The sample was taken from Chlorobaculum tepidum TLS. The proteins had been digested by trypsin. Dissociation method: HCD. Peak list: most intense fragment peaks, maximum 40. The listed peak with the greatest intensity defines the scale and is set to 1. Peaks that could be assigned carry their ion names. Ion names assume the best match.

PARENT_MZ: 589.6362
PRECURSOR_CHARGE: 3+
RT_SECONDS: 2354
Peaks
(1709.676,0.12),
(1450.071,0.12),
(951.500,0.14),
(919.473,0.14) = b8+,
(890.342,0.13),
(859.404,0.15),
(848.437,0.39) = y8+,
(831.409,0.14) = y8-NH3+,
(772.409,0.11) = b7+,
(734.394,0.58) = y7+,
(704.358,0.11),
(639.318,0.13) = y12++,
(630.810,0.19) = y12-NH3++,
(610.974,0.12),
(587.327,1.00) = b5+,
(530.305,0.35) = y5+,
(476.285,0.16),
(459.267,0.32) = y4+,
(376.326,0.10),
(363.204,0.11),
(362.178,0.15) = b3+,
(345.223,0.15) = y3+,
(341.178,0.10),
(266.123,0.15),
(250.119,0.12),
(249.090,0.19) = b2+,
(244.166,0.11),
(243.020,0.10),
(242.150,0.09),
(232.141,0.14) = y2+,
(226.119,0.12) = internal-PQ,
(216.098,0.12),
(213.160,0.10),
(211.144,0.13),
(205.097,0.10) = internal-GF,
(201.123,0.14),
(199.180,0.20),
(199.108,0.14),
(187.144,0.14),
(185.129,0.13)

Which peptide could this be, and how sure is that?
1. M(ox)TIKPQGFNFGANLGR: 0.99

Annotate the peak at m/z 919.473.
m/z 919.473 is assigned as b8+, that is, the first 8 residues (MTIKPQGF), charge 1+.